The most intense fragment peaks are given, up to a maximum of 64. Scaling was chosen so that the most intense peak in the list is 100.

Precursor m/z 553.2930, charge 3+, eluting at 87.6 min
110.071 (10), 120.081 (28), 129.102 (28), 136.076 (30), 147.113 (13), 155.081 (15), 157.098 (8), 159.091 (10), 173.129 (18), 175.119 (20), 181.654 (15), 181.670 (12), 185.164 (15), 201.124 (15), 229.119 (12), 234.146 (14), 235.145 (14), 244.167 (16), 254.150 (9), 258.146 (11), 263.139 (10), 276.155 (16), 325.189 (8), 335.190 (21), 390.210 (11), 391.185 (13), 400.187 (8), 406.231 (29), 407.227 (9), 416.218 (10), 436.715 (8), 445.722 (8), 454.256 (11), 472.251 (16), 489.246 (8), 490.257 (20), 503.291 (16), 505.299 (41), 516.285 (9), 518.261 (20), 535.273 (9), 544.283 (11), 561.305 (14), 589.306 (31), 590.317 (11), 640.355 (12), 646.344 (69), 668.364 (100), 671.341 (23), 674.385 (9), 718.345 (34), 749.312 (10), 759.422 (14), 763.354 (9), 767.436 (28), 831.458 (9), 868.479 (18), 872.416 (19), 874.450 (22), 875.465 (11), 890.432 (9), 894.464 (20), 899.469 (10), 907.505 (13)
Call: IAGGVDSALDIGVVDEK - high
Elemental formula: C71H120N18O27
Calculated mass: 1656.8570 Da
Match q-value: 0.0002
From protein: Biotin-dependent acetyl-/propionyl-coenzyme A carboxylase beta6 subunit (accD6, P9WQH5)
Residues: 428-444
Neutral mass: 1656.857 Da
Residues whose order the peaks leave open: I1-A8, G12-V13
Matched peaks:
110.071 10 n/a
120.081 28 n/a
129.102 28 y1-18
136.076 30 n/a
147.113 13 y1
155.081 15 n/a
157.098 8 n/a
159.091 10 n/a
173.129 18 n/a
175.119 20 n/a
181.654 15 n/a
181.670 12 n/a
185.164 15 n/a
201.124 15 n/a
229.119 12 n/a
234.146 14 n/a
235.145 14 n/a
244.167 16 n/a
254.150 9 n/a
258.146 11 y2-18
263.139 10 n/a
276.155 16 y2
325.189 8 n/a
335.190 21 n/a
390.210 11 n/a
391.185 13 y3
400.187 8 n/a
406.231 29 n/a
407.227 9 n/a
416.218 10 n/a
436.715 8 n/a
445.722 8 n/a
454.256 11 n/a
472.251 16 n/a
489.246 8 n/a
490.257 20 y4
503.291 16 n/a
505.299 41 n/a
516.285 9 n/a
518.261 20 n/a
535.273 9 n/a
544.283 11 n/a
561.305 14 n/a
589.306 31 n/a
590.317 11 n/a
640.355 12 n/a
646.344 69 y6
668.364 100 n/a
671.341 23 b8
674.385 9 n/a
718.345 34 n/a
749.312 10 n/a
759.422 14 y7
763.354 9 n/a
767.436 28 n/a
831.458 9 n/a
868.479 18 n/a
872.416 19 n/a
874.450 22 y8
875.465 11 n/a
890.432 9 n/a
894.464 20 n/a
899.469 10 n/a
907.505 13 n/a

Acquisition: Organism of origin: Mycobacterium tuberculosis H37Rv. Proteins were proteolysed with trypsin. Data were collected on Orbitrap Eclipse.